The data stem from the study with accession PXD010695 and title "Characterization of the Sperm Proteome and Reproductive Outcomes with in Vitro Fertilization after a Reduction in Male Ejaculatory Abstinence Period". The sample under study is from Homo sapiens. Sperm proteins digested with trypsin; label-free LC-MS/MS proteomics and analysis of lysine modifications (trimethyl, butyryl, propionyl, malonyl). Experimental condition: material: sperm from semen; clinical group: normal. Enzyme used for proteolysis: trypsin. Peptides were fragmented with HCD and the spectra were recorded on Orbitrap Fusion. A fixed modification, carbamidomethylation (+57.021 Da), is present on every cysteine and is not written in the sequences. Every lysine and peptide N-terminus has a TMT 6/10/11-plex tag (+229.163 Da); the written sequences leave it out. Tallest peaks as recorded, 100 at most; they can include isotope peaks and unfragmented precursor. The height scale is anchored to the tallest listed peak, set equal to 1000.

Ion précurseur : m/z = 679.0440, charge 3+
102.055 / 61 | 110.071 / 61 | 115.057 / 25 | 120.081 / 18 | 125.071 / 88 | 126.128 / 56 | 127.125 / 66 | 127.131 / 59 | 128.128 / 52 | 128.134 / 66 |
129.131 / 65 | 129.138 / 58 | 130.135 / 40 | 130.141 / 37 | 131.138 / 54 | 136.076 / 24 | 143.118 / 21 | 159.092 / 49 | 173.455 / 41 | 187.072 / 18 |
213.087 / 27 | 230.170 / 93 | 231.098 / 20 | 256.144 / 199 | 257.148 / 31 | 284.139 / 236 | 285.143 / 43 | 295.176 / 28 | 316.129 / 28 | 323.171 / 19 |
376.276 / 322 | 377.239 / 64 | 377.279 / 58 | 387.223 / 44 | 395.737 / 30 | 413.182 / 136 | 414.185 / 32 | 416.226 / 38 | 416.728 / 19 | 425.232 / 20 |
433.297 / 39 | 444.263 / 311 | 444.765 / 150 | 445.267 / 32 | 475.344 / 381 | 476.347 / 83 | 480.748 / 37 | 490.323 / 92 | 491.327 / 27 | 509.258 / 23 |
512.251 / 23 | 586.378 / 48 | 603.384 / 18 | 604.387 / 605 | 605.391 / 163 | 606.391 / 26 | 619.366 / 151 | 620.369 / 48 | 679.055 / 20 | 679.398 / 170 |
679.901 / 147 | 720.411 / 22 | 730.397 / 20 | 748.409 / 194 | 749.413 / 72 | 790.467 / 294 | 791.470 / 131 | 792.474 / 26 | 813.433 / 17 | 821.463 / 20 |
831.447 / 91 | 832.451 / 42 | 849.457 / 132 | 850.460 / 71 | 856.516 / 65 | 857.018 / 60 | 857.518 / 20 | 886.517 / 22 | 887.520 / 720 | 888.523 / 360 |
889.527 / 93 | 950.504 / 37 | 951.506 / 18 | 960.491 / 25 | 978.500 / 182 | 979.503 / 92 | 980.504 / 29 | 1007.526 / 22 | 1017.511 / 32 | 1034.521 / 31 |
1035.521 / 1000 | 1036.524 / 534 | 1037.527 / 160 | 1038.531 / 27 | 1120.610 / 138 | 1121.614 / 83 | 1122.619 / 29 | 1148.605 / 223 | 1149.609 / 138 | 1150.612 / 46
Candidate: FLEETEGIPWEVK (99%)
Formula: C90[13C]8H149N17[15N]2O27
Calculated mass: 2034.1079 Da
Precursor error: +1.1 ppm
Intensity explained: 90%
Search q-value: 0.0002
Organism: Homo sapiens
Observed mass: 2034.110 Da
Ion assignments: [(1035.521, "b_7"), (887.520, "y_5"), (604.387, "y_3"), (1036.524, "b_7 iso1"), (475.344, "y_2"), (888.523, "y_5 iso1"), (376.276, "y_1"), (444.263, "y_5++"), (790.467, "y_4"), (284.139, "int PW"), (1148.605, "b_8"), (256.144, "int PW-CO"), (748.409, "b_4"), (978.500, "b_6"), (605.391, "y_3 iso1"), (1037.527, "b_7 iso2"), (619.366, "b_3"), (444.765, "y_5++ iso1"), (1149.609, "b_8 iso1"), (1120.610, "a_8"), (413.182, "int PWE"), (849.457, "b_5"), (791.470, "y_4 iso1"), (889.527, "y_5 iso2"), (230.170, "cleaved tag"), (490.323, "b_2"), (979.503, "b_6 iso1"), (831.447, "b_5-H2O"), (1121.614, "a_8 iso1"), (476.347, "y_2 iso1"), (749.413, "b_4 iso1"), (850.460, "b_5 iso1"), (127.125, "reporter"), (128.134, "reporter"), (129.131, "reporter"), (377.239, "b_1"), (102.055, "Imm-E"), (127.131, "reporter"), (129.138, "reporter"), (377.279, "y_1 iso1"), (126.128, "reporter"), (131.138, "reporter"), (128.128, "reporter"), (159.092, "Imm-W"), (586.378, "y_3-H2O"), (620.369, "b_3 iso1"), (1150.612, "b_8 iso2"), (387.223, "y_4-NH3++"), (285.143, "int PW iso1"), (832.451, "b_5-H2O iso1"), (130.135, "reporter"), (950.504, "a_6"), (130.141, "reporter"), (445.267, "y_5++ iso2"), (1017.511, "b_7-H2O"), (414.185, "int PWE iso1"), (257.148, "int PW-CO iso1"), (395.737, "y_4++"), (980.504, "b_6 iso2"), (1122.619, "a_8 iso2"), (316.129, "int WE"), (1038.531, "b_7 iso3"), (491.327, "b_2 iso1"), (213.087, "int ET-H2O"), (606.391, "y_3 iso2"), (792.474, "y_4 iso2"), (960.491, "b_6-H2O"), (512.251, "int PWEV"), (1007.526, "a_7"), (720.411, "a_4"), (821.463, "a_5"), (730.397, "b_4-H2O"), (231.098, "int ET"), (120.081, "Imm-F"), (951.506, "a_6 iso1"), (187.072, "int EG")]